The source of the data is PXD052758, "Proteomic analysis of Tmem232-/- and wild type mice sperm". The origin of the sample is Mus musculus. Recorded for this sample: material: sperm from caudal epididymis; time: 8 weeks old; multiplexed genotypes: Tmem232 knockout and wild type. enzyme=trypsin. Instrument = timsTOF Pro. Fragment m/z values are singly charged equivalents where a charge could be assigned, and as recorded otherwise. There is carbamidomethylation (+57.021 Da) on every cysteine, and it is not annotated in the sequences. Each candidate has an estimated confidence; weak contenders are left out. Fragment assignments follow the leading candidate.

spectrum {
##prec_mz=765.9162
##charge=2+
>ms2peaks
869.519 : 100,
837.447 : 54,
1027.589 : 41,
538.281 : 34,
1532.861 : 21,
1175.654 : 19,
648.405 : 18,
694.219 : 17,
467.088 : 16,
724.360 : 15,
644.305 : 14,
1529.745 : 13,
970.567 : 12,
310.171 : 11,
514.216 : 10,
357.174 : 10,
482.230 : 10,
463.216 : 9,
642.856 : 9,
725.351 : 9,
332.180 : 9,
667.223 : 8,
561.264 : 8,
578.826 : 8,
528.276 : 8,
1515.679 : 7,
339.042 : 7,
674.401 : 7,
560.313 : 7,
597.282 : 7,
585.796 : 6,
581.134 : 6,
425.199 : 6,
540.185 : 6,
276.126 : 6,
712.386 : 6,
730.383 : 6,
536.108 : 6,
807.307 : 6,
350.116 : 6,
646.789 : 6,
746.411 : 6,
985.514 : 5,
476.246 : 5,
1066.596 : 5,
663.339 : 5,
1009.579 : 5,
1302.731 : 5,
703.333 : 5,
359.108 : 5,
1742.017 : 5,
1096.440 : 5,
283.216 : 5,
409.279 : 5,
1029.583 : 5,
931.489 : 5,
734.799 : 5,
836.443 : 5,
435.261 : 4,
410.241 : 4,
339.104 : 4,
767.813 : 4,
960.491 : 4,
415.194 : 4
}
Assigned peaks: [(869.52, "y8"), (1027.59, "y10"), (644.31, "b7-H2O"), (970.57, "y9"), (357.17, "b4"), (642.86, "y13-H2O 2+"), (561.26, "b6"), (578.83, "y11-H2O 2+"), (560.31, "y5"), (1009.58, "y10-H2O"), (1302.73, "y13"), (435.26, "y8 2+")]
First choice: EVGAFGTPVINLGTR (confidence 90%)
Modifications: none; Molecular formula: C68H111N19O21; Explained intensity: 32%; Protein: Bifunctional UDP-N-acetylglucosamine 2-epimerase/N-acetylmannosamine kinase (Gne, Q91WG8); Position in protein: 307-321; Measured neutral mass: 1529.818 Da; Order not fixed by the main ion series: E1-V2, G3-A4, P8-I10, N11-R15